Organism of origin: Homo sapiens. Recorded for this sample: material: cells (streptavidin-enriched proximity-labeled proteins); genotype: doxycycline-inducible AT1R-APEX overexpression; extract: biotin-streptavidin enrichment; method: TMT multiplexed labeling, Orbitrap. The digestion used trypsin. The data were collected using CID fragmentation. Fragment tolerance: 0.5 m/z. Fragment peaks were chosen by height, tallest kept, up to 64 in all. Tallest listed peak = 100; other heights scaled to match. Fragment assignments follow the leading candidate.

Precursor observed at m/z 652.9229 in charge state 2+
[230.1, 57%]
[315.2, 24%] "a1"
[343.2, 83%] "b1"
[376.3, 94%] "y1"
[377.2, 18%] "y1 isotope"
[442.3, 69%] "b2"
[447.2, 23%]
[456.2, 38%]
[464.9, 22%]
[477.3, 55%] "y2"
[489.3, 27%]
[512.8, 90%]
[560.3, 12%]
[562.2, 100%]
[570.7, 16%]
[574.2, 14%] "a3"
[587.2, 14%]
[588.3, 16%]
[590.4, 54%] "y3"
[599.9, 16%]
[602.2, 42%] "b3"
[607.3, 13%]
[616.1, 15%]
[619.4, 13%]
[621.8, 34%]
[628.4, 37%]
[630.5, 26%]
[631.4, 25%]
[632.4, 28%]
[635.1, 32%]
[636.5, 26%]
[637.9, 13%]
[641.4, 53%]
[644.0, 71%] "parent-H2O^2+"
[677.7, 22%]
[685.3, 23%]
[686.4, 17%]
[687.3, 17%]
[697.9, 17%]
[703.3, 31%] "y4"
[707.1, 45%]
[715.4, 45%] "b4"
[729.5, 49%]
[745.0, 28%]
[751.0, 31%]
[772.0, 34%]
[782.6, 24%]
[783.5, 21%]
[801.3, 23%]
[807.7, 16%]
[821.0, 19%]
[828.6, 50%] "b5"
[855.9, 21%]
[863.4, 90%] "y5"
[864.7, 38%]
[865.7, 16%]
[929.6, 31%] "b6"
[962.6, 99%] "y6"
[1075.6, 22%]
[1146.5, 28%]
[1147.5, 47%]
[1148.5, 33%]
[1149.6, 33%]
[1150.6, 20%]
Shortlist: {"[TMT6plex]-LVC[Carbamidomethyl]LLTK[TMT6plex]": "very strong, 99%"}
PTMs: a TMT 6/10/11-plex tag on the N-terminus, carbamidomethylation on C3 and a TMT 6/10/11-plex tag on K7
Monoisotopic mass: 1303.8303 Da
Precursor mass error: +0.7 ppm
Matched intensity: 39%
Backbone bonds with an ion: 6 of 6
Species: Homo sapiens
Neutral mass: 1303.831 Da